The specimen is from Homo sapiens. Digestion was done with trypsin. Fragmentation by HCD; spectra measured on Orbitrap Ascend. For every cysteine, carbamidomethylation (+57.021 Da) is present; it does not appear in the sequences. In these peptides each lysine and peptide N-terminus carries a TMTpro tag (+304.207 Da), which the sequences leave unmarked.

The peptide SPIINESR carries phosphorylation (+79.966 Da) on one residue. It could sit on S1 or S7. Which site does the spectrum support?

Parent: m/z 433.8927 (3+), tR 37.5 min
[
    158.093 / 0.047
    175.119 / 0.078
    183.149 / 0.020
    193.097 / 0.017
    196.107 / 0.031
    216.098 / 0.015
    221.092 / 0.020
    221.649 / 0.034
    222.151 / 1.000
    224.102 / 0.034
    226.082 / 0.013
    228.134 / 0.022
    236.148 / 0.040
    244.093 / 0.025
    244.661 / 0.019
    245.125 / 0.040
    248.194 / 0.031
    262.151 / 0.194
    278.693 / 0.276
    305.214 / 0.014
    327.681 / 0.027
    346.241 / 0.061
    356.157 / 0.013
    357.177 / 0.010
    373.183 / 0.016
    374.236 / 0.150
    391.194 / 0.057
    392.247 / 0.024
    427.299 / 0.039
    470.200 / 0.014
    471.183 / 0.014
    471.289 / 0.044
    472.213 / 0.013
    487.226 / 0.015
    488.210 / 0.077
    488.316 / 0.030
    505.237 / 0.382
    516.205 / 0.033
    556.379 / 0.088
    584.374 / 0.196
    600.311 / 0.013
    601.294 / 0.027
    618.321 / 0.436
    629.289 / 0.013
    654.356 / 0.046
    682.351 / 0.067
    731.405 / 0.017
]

S1 accounts for y2 at 262.151, y4 at 505.237 and y5 at 618.321, which S7 cannot do. The site turns out to be S1: S[+79.9663]PIINESR.

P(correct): 0.99
Annotated peaks: 158.093 (y1-NH3), 175.119 (y1), 216.098 (internal-NE-CO), 226.082 (internal-NE-H2O), 228.134 (internal-IN), 244.093 (internal-NE), 245.125 (y2-NH3), 262.151 (y2), 305.214 (whole tag), 357.177 (internal-INE), 373.183 (y3-H2O), 391.194 (y3), 471.289 (b2-H3PO4), 472.213 (b1), 487.226 (y4-H2O), 488.210 (y4-NH3), 505.237 (y4), 584.374 (b3-H3PO4), 600.311 (y5-H2O), 601.294 (y5-NH3), 618.321 (y5), 654.356 (a3), 682.351 (b3), 731.405 (y6)